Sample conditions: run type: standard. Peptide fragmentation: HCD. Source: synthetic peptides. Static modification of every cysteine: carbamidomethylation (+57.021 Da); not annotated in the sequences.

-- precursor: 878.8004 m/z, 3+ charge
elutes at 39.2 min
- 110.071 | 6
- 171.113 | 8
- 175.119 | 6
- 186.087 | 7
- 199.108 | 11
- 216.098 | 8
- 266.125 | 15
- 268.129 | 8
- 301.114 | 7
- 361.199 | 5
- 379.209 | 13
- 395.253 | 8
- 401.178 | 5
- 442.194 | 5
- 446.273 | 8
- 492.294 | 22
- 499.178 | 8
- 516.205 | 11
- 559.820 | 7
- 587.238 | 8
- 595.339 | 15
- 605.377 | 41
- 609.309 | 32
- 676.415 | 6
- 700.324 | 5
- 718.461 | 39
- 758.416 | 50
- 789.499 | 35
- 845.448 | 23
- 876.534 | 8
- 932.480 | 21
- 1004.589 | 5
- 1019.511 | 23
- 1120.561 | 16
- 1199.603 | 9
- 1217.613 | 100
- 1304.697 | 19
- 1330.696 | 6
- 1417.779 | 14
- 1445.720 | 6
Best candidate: HQILLLASQNADLPTSSSPSQGTLR (99%)
Formula: C112H188N34O39; Mass error: +0.8 ppm; Bond coverage: 19 of 24; Neutral mass: 2633.379 Da
Peaks accounted for: 175.119 y1; 446.273 y4; 758.416 y7; 845.448 y8; 932.480 y9; 1019.511 y10; 1120.561 y11; 1217.613 y12; 609.309 y12²⁺; 1330.696 y13; 1445.720 y14; 266.125 b2; 379.209 b3; 492.294 b4; 605.377 b5; 718.461 b6; 789.499 b7; 395.253 b7²⁺; 876.534 b8; 1004.589 b9; 559.820 b10²⁺; 595.339 b11²⁺; 1304.697 b12; 1417.779 b13; 1199.603 y12-H2O; 361.199 b3-H2O; 171.113 PT-CO internal; 186.087 NA internal; 199.108 PT internal; 216.098 SQ internal; 301.114 NAD internal; 401.178 ASQN internal; 110.071 imm(H)